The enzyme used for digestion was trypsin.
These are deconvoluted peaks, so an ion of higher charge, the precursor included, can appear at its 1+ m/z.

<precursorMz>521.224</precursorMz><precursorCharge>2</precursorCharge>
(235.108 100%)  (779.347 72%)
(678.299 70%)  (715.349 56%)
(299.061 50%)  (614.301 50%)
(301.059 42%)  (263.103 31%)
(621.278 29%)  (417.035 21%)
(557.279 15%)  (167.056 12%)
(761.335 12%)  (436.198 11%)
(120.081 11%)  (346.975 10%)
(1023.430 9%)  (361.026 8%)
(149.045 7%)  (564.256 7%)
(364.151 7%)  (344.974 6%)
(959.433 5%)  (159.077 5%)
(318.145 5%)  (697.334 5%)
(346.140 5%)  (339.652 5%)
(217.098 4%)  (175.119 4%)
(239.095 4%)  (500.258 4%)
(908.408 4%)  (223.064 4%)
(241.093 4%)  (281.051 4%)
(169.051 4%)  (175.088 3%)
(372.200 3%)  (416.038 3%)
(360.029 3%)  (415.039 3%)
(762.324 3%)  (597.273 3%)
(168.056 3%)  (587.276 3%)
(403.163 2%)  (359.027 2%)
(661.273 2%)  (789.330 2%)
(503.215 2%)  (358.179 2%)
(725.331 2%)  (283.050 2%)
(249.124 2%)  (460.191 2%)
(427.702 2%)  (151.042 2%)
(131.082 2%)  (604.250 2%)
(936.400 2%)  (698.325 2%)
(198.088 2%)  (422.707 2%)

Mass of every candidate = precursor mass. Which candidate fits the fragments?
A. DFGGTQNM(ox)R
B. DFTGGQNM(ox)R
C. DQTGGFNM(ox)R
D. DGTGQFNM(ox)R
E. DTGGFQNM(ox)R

Selected: B, DFTGGQNM(ox)R. Count the b and y ions that match: 5 for A, 9 for B, 2 for C, 2 for D and 3 for E.

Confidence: 99%
Identified fragments: 120.081 is imm F; 131.082 is int. TG-CO; 159.077 is int. TG; 175.119 is y1; 235.108 is a2; 249.124 is int. FT; 263.103 is b2; 339.652 is y6^2; 346.140 is b3-H2O; 364.151 is b3; 372.200 is y3-CH4SO; 403.163 is b4-H2O; 436.198 is y3; 500.258 is y4-CH4SO; 557.279 is y5-CH4SO; 564.256 is y4; 604.250 is y5-NH3; 614.301 is y6-CH4SO; 621.278 is y5; 661.273 is y6-NH3; 678.299 is y6; 715.349 is y7-CH4SO; 761.335 is y7-H2O; 762.324 is y7-NH3; 779.347 is y7; 908.408 is y8-H2O